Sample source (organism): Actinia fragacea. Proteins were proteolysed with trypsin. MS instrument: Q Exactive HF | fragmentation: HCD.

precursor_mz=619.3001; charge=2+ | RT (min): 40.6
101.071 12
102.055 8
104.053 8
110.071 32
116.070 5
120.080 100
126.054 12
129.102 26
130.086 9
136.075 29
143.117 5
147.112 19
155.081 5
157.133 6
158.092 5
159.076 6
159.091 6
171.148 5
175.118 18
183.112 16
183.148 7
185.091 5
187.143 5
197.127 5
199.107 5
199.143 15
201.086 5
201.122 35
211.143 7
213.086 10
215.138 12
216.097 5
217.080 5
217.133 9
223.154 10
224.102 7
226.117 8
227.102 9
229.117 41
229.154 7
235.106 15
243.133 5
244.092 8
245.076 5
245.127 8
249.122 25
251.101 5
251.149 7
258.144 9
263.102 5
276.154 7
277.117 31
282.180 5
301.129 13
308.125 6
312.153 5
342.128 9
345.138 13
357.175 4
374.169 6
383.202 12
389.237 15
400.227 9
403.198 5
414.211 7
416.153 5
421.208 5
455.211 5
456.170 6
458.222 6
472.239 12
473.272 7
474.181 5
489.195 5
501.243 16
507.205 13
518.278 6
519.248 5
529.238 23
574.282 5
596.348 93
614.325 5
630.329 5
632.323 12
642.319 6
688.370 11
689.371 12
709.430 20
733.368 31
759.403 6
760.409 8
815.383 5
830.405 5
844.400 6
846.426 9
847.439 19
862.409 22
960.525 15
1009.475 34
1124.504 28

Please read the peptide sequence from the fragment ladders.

The precursor has m/z 619.3001 and charge 2+, which gives a neutral mass of 1236.586 Da.

The y series goes from the C-terminus, and its starting value is water plus a proton (19.018):
y1 147.112: +128.094 = K
y2 276.154: +129.042 = E
y3 389.237: +113.083 = L/I
y4 518.278: +129.041 = E
y5 632.323: +114.045 = N
y6 733.368: +101.045 = T
y7 862.409: +129.041 = E
y8 1009.475: +147.066 = F
y9 1124.504: +115.029 = D
Last y ion to MH+: 113.09 = L/I

The spectrum matches IDFETNELEK, whose calculated mass is 1236.587 Da. The masses do not tell L from I, so that choice is not read from the ladders.

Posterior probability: 99%
Explained peaks:
m/z 147.112: y1 +K
m/z 276.154: y2 +E
m/z 389.237: y3 +L
m/z 518.278: y4 +E
m/z 632.323: y5 +N
m/z 733.368: y6 +T
m/z 862.409: y7 +E
m/z 1009.475: y8 +F
m/z 1124.504: y9 +D
m/z 229.117: b2 +ID
m/z 129.102: y1-H2O
m/z 130.086: y1-NH3
m/z 258.144: y2-H2O
m/z 844.400: y7-H2O
m/z 201.122: a2
m/z 345.138: ETN internal
m/z 357.175: NEL internal
m/z 458.222: TNEL internal
m/z 474.181: ETNE internal
m/z 102.055: imm(E)
m/z 120.080: imm(F)